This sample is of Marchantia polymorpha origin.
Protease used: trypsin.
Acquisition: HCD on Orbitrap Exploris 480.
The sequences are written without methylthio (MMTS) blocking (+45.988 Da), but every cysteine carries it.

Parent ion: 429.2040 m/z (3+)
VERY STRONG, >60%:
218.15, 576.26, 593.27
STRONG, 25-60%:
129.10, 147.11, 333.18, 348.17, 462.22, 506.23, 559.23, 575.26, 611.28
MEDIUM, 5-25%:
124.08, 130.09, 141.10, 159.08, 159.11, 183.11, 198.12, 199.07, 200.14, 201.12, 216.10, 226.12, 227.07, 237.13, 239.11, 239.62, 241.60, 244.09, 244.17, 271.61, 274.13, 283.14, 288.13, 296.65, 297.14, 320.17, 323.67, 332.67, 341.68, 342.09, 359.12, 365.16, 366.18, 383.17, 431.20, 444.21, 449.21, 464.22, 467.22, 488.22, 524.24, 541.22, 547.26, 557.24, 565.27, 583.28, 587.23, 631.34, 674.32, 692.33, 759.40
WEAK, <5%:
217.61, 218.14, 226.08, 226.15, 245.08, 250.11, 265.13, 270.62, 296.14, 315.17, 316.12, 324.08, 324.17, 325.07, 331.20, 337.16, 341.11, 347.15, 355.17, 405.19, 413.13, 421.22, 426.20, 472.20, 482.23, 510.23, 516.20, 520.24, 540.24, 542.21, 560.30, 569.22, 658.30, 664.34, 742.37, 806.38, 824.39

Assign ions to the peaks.
y1-18 129.10
y1-17 130.09
y1 147.11
internal TG 159.08
y2-18 200.14
a2 201.12
internal NE-28 216.10
y2 218.15
internal NE-18 226.08
internal ED-18 227.07
internal VH 237.13
internal HT 239.11
internal NE 244.09
internal ED 245.08
internal HTG 296.14
b6-18(2+) 297.14
y3-18 315.17
internal EDA 316.12
y3 333.18
internal NED-18 341.11
b3-18 348.17
internal NED 359.12
b3 366.18
internal HTGS 383.17
y4-18 444.21
b4-18 449.21
y4 462.22
b4 467.22
b5-18 506.23
y10-18(2+) 520.24
b5 524.24
y5-17 559.23
y5 576.26
a6 583.28
b6-18 593.27
b6 611.28
y6-17 658.30
b7-18 692.33
b8-18 806.38
b8 824.39

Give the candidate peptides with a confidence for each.
EVHTGSVNEDAK
Estimated confidence: 99%

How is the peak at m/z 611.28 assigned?
The signal at m/z 611.28 corresponds to b6, namely the first 6 residues (EVHTGS), charge 1+.

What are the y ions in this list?
y1, y2, y3, y4 and y5.

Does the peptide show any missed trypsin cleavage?
No missed cleavages.